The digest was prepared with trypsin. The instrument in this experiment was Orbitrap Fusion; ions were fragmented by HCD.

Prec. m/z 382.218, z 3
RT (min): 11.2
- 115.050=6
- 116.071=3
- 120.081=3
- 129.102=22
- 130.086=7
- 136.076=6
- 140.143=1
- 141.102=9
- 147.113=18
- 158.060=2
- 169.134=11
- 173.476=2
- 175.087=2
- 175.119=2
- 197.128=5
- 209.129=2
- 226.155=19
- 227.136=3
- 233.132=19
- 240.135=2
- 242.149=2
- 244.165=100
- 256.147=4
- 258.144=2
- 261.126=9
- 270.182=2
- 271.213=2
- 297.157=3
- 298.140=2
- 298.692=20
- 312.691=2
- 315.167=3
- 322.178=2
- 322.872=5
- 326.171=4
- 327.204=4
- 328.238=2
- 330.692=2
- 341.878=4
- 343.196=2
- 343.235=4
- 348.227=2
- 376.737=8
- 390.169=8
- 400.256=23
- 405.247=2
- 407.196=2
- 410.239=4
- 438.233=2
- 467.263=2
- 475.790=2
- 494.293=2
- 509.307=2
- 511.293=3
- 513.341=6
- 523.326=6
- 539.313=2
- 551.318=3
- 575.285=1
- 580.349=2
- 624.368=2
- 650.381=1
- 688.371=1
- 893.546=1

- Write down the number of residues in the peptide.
  Length: 9 residues.

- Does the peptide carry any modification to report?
  Yes, specifically oxidation on M1 and a diglycine remnant of ubiquitin on K4.

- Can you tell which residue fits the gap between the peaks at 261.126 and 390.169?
  A difference of 129.043 is observed; it matches glutamate (E), residue mass 129.043.

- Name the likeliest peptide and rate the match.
  M(+15.99)LEK(+114.04)LGVPK (0.99)

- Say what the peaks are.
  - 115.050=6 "?"
- 116.071=3 "?"
- 120.081=3 "?"
- 129.102=22 "y1-H2O"
- 130.086=7 "y1-NH3"
- 136.076=6 "?"
- 140.143=1 "?"
- 141.102=9 "?"
- 147.113=18 "y1"
- 158.060=2 "?"
- 169.134=11 "?"
- 173.476=2 "?"
- 175.087=2 "?"
- 175.119=2 "?"
- 197.128=5 "b2-CH4SO"
- 209.129=2 "?"
- 226.155=19 "y2-H2O"
- 227.136=3 "y2-NH3"
- 233.132=19 "a2"
- 240.135=2 "?"
- 242.149=2 "?"
- 244.165=100 "y2"
- 256.147=4 "?"
- 258.144=2 "?"
- 261.126=9 "b2"
- 270.182=2 "int LGV"
- 271.213=2 "?"
- 297.157=3 "?"
- 298.140=2 "?"
- 298.692=20 "?"
- 312.691=2 "?"
- 315.167=3 "?"
- 322.178=2 "?"
- 322.872=5 "?"
- 326.171=4 "b3-CH4SO"
- 327.204=4 "?"
- 328.238=2 "?"
- 330.692=2 "?"
- 341.878=4 "?"
- 343.196=2 "?"
- 343.235=4 "y3"
- 348.227=2 "?"
- 376.737=8 "?"
- 390.169=8 "b3"
- 400.256=23 "y4"
- 405.247=2 "?"
- 407.196=2 "?"
- 410.239=4 "?"
- 438.233=2 "?"
- 467.263=2 "?"
- 475.790=2 "?"
- 494.293=2 "?"
- 509.307=2 "?"
- 511.293=3 "?"
- 513.341=6 "y5"
- 523.326=6 "?"
- 539.313=2 "?"
- 551.318=3 "?"
- 575.285=1 "?"
- 580.349=2 "?"
- 624.368=2 "?"
- 650.381=1 "?"
- 688.371=1 "?"
- 893.546=1 "?"

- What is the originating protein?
  Allograft inflammatory factor 1 (Aif1, O70200), residues 73 to 81 (other genes whose proteins hold it: 2).

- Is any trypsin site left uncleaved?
  No site was missed.

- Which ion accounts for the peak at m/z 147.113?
  Peak m/z 147.113 -> y1: the last residue (K), charge 1+.